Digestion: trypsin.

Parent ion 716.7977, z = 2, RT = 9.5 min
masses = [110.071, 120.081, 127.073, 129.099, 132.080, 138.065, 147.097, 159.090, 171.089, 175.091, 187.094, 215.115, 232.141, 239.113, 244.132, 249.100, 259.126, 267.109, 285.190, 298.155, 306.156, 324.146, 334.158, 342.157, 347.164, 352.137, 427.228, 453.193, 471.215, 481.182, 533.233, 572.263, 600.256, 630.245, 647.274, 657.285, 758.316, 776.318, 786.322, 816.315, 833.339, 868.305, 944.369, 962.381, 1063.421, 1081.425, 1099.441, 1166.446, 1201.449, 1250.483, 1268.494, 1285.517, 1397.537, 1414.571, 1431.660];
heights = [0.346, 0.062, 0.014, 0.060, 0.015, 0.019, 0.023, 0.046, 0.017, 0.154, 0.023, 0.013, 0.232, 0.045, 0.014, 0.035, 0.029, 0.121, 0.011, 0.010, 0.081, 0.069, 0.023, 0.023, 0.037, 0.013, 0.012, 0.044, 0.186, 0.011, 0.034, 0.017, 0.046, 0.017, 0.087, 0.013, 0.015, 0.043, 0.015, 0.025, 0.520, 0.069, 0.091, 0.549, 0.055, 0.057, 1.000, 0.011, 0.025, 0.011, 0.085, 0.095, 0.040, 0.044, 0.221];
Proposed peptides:
1) FWHEGENGEDGR: 99%
Molecular formula: C61H81N19O22
Calculated monoisotopic mass: 1431.5804 Da
Precursor error: +0.3 ppm
Explained intensity: 81%
Bonds covered: 9 of 11
Neutral mass: 1431.581 Da
Cleavage: one end was not made by the enzyme
Peak identities:
1099.441	y10
962.381	y9
833.339	y8
110.071	Imm-H
232.141	y2
471.215	b3
267.109	int(HE)
1285.517	y11
944.369	y9-H2O
647.274	y6
1268.494	y11-NH3
306.156	a2
324.146	int(WH)
120.081	Imm-F
1081.425	y10-H2O
159.090	Imm-W
600.256	b4
239.113	int(HE-CO)
776.318	y7
347.164	y3
249.100	int(HE-H2O)
533.233	y5
816.315	y8-NH3
1201.449	b10
334.158	b2
630.245	y6-NH3
572.263	a4
786.322	b6
758.316	y7-H2O
215.115	y2-NH3
657.285	b5